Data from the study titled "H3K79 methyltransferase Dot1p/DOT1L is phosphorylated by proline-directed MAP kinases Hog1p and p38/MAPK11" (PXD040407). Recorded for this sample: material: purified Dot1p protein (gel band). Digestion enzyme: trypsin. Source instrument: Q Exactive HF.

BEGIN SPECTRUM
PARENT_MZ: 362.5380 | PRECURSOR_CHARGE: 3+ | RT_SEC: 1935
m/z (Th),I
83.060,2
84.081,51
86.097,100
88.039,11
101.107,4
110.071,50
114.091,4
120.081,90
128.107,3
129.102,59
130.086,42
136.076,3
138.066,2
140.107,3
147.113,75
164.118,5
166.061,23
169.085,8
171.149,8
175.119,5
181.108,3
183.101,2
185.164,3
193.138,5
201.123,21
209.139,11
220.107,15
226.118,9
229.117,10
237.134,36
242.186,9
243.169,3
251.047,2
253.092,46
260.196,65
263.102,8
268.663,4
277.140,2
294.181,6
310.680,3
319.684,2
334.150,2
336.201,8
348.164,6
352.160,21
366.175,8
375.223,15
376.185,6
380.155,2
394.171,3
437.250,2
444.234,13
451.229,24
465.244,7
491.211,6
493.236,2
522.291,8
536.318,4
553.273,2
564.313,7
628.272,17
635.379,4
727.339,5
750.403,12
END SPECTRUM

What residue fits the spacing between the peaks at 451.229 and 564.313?
The gap amounts to 113.084; the matching residue is leucine or isoleucine (L/I) at residue mass 113.084.

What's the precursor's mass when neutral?
Take the m/z, subtract 1.00728, multiply what remains by 3, and you get 1084.592 Da.

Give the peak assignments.
147.11 -> y1 | 260.20 -> y2 | 375.22 -> y3 | 522.29 -> y4 | 635.38 -> y5 | 750.40 -> y6 | 444.23 -> y7++ | 336.20 -> b3 | 451.23 -> b4 | 226.12 -> b4++ | 564.31 -> b5 | 129.10 -> y1-H2O | 130.09 -> y1-NH3 | 242.19 -> y2-H2O | 243.17 -> y2-NH3 | 171.15 -> a2 | 536.32 -> a5 | 201.12 -> internal DL-CO | 209.14 -> internal VH-CO | 229.12 -> internal DL | 237.13 -> internal VH | 253.09 -> internal HD | 263.10 -> internal FD | 352.16 -> internal VHD | 366.18 -> internal HDL | 376.19 -> internal DLF | 465.24 -> internal VHDL | 491.21 -> internal DLFD | 84.08 -> immonium K-NH3 | 86.10 -> immonium L/I | 88.04 -> immonium D | 101.11 -> immonium K | 110.07 -> immonium H | 120.08 -> immonium F

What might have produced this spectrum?
VVHDLFDLK (very high, 99%)